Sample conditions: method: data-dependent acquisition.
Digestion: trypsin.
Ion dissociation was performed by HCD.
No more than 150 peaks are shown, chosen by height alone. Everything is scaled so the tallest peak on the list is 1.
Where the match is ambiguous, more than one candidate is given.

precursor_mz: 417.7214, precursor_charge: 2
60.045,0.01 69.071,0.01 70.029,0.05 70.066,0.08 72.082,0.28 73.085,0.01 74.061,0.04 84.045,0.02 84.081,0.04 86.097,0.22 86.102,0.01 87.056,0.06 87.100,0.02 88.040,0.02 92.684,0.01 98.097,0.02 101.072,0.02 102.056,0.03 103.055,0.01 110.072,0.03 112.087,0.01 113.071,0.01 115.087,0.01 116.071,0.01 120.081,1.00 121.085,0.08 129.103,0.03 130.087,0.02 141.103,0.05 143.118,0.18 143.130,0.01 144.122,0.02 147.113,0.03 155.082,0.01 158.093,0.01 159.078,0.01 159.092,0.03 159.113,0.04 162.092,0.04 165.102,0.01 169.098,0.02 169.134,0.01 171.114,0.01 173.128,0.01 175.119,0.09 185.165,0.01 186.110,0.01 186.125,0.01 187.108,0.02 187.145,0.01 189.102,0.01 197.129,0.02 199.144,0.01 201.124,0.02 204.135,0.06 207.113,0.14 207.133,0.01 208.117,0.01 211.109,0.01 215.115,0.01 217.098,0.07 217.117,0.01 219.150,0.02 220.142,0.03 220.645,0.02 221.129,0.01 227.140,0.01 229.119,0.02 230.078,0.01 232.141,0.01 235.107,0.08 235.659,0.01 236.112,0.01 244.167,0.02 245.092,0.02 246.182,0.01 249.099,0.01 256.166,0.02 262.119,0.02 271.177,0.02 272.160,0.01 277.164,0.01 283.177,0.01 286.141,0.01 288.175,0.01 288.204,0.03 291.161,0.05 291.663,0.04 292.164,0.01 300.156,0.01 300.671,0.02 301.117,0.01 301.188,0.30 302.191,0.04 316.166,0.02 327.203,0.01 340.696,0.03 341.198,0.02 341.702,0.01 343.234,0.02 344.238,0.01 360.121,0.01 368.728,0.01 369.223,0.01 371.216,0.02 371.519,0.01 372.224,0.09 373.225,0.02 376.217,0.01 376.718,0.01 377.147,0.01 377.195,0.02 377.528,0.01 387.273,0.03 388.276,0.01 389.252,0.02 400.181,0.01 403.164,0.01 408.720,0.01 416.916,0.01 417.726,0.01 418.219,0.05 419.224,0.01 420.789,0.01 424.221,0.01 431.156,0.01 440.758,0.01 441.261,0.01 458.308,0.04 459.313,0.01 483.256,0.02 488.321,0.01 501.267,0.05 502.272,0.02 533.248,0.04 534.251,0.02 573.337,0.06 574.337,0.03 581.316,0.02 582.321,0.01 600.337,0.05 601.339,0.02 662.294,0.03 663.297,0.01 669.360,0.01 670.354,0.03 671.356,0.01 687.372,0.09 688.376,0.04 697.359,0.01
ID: FSVEAPK(cam) (confidence 0.65)
Explained peaks: 60.045 -> imm. S; 70.066 -> imm. P; 72.082 -> imm. V; 73.085 -> imm. V M+1; 84.045 -> imm. E-H2O; 102.056 -> imm. E; 120.081 -> imm. F; 121.085 -> imm. F M+1; 141.103 -> internal AP-CO; 169.098 -> internal AP; 186.125 -> y(1)-H2O; 187.108 -> y(1)-NH3; 201.124 -> internal VE-CO; 204.135 -> y(1); 207.113 -> a(2); 208.117 -> a(2) M+1; 211.109 -> internal VE-H2O; 217.098 -> b(2)-H2O; 229.119 -> internal VE; 235.107 -> b(2); 236.112 -> b(2) M+1; 283.177 -> y(2)-H2O; 300.156 -> internal VEA; 300.671 -> y(5)++; 301.188 -> y(2); 302.191 -> y(2) M+1; 316.166 -> b(3)-H2O; 372.224 -> y(3); 373.225 -> y(3) M+1; 408.720 -> precursor-H2O++; 483.256 -> y(4)-H2O; 501.267 -> y(4); 502.272 -> y(4) M+1; 600.337 -> y(5); 601.339 -> y(5) M+1; 669.360 -> y(6)-H2O; 687.372 -> y(6); 688.376 -> y(6) M+1